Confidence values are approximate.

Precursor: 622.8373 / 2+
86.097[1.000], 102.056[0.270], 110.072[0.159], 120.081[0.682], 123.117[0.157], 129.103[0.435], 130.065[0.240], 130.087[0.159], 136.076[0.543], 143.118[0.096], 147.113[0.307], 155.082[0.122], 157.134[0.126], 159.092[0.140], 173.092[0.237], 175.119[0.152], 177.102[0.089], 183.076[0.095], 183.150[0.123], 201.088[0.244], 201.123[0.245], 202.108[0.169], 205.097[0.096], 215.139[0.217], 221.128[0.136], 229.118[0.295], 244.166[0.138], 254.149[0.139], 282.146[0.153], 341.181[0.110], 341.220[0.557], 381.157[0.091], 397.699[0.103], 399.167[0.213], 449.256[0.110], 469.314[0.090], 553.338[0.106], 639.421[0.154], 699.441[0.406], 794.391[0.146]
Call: (-17.03)-QWTFPDKLVK
Match probability: 0.90
Modified residues: cyclisation to pyroglutamate on the N-terminus
Molecular formula: C61H89N13O15
Calculated mass: 1243.6601 Da
Bonds covered: 3 of 9
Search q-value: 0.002
Measured neutral mass: 1243.660 Da
Order not shown by the fragments: Q1-T3, P5-V9
Peaks accounted for:
86.097: Imm-L/I
120.081: Imm-F
129.103: y(1)-H2O
130.087: y(1)-NH3
147.113: y(1)
159.092: Imm-W
341.181: int PDK
341.220: y(6)-H2O^2
381.157: b(3)-H2O
399.167: b(3)
553.338: int PDKLV
699.441: y(6)

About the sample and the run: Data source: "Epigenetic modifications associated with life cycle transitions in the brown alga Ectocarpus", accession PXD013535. Species sampled: Ectocarpus siliculosus. Proteins were subjected to digestion with trypsin. MS2 spectra: HCD, acquired on Q Exactive HF-X.